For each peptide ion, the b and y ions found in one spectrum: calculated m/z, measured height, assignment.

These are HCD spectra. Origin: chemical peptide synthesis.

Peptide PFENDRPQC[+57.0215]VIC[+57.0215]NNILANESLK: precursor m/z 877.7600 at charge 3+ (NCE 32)
147.113 37 = y1
245.128 47 = b2
260.197 17 = y2
347.229 36 = y3
374.171 25 = b3
476.271 18 = y4
492.730 16 = b8++
572.746 95 = b9++
590.314 34 = y5
603.241 12 = b5
622.280 66 = b10++
661.352 71 = y6
678.822 12 = b11++
759.342 39 = b6
774.436 100 = y7
872.880 16 = b14++
887.520 35 = y8
984.453 15 = b8
1115.605 29 = y10
1144.484 13 = b9
1243.552 34 = b10
1275.636 37 = y11
1356.636 25 = b11
1388.720 14 = y12

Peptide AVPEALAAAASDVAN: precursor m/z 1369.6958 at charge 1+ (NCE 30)
397.208 5 = b4
468.245 25 = b5
581.329 55 = b6
647.299 10 = y7
652.366 75 = b7
718.337 8 = y8
723.404 100 = b8
789.374 5 = y9
794.441 99 = b9
865.478 48 = b10
952.510 12 = b11
1067.537 33 = b12
1166.605 10 = b13
1199.590 18 = y13

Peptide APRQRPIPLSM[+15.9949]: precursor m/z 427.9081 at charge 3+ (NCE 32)
166.053 94 = y1
169.097 2 = b2
253.085 31 = y2
305.183 12 = b5++
325.198 3 = b3
353.709 8 = b6++
410.251 100 = b7++
453.257 2 = b4
458.777 40 = b8++
463.222 2 = y4
515.319 93 = b9++
558.835 31 = b10++
609.358 3 = b5
916.548 5 = b8

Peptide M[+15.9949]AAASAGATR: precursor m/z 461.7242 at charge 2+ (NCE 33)
175.119 26 = y1
219.080 61 = b2
290.117 28 = b3
404.225 19 = y4
475.262 17 = y5
562.294 49 = y6
633.331 100 = y7
704.369 80 = y8
775.406 18 = y9

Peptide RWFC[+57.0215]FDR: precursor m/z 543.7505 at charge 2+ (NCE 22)
175.119 93 = y1
490.256 6 = b3
650.287 8 = b4
744.313 3 = y5
797.355 7 = b5
912.382 100 = b6
930.393 27 = y6

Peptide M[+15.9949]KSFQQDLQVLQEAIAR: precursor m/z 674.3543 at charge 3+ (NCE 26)
175.119 7 = y1
215.642 1 = y4++
246.156 18 = y2
276.138 9 = b2
319.652 3 = b5++
344.193 7 = y6++
359.240 14 = y3
363.170 4 = b3
383.681 3 = b6++
400.735 11 = y7++
430.277 28 = y4
441.195 36 = b7++
450.269 4 = y8++
497.737 23 = b8++
510.238 4 = b4
514.298 5 = y9++
559.320 52 = y5
561.766 49 = b9++
570.840 1 = y10++
611.300 37 = b10++
638.297 11 = b5
667.842 6 = b11++
687.378 95 = y6
692.383 1 = y12++
731.872 4 = b12++
756.412 1 = y13++
766.355 7 = b6
796.393 5 = b13++
800.462 100 = y7
831.911 3 = b14++
873.463 1 = y15++
881.382 27 = b7
888.453 1 = b15++
899.531 58 = y8
994.466 18 = b8
1027.589 28 = y9
1122.525 17 = b9
1140.674 3 = y10
1221.593 11 = b10
1255.700 2 = y11
1334.677 4 = b11

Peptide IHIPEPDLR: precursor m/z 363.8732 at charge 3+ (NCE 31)
175.119 19 = y1
231.147 1 = b4++
250.645 18 = y4++
251.150 78 = b2
288.203 100 = y2
364.234 75 = b3
403.230 27 = y3
461.287 1 = b4
500.283 31 = y4
590.330 1 = b5
726.378 1 = y6

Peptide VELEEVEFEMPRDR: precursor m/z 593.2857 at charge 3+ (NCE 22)
175.119 3 = y1
229.118 33 = b2
337.674 1 = y5++
342.202 6 = b3
402.195 1 = y6++
471.245 2 = b4
475.729 3 = y7++
540.251 8 = y8++
589.785 10 = y9++
600.288 1 = b5
654.306 21 = y10++
718.827 33 = y11++
775.369 100 = y12++
803.383 1 = y6
839.891 20 = y13++